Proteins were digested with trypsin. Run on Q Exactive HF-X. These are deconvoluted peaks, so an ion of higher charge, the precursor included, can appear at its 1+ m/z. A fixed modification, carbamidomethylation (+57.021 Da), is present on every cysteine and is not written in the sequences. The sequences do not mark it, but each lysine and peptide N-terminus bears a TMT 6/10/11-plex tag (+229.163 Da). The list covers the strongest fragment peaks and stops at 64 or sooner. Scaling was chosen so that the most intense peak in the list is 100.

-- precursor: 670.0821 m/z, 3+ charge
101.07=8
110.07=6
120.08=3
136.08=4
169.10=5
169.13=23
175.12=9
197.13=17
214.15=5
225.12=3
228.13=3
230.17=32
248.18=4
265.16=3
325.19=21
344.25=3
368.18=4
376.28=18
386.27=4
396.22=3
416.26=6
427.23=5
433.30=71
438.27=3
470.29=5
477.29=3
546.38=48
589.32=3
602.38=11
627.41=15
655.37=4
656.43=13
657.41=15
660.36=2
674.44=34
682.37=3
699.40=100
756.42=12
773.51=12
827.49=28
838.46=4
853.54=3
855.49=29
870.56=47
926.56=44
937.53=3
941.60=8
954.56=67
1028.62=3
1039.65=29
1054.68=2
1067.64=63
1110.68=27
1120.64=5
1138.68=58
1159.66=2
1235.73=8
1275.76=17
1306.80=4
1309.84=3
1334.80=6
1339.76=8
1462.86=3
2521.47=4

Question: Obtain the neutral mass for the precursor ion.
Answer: 2007.224 Da = 3 × (m/z − 1.00728).

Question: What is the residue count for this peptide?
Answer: Peptide length = 15 residues.

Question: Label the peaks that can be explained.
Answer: 376.28 is y1, 433.30 is y2, 546.38 is y3, 674.44 is y4, 773.51 is y5, 870.56 is y6, 941.60 is y7, 1054.68 is y8, 1309.84 is y11, 386.27 is b1, 699.40 is b4, 756.42 is b5, 855.49 is b6, 954.56 is b7, 1067.64 is b8, 1138.68 is b9, 1235.73 is b10, 1334.80 is b11, 1462.86 is b12, 656.43 is y4-H2O, 657.41 is y4-NH3, 853.54 is y6-NH3, 470.29 is b2-NH3, 682.37 is b4-NH3, 838.46 is b6-NH3, 937.53 is b7-NH3, 827.49 is a6, 926.56 is a7, 1039.65 is a8, 1110.68 is a9, 1306.80 is a11, 169.10 is internal AP, 169.13 is internal PV-CO, 197.13 is internal PV, 228.13 is internal VQ, 325.19 is internal PVQ, 396.22 is internal APVQ, 438.27 is internal PVQL, 101.07 is immonium Q, 230.17 is intact tag

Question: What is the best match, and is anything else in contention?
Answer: RTPN[Deamidated]GVVLAPVQLGK
Certainty: firm, 98%
Could also be: none close

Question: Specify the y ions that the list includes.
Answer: y1, y2, y3, y4, y5, y6, y7, y8 and y11.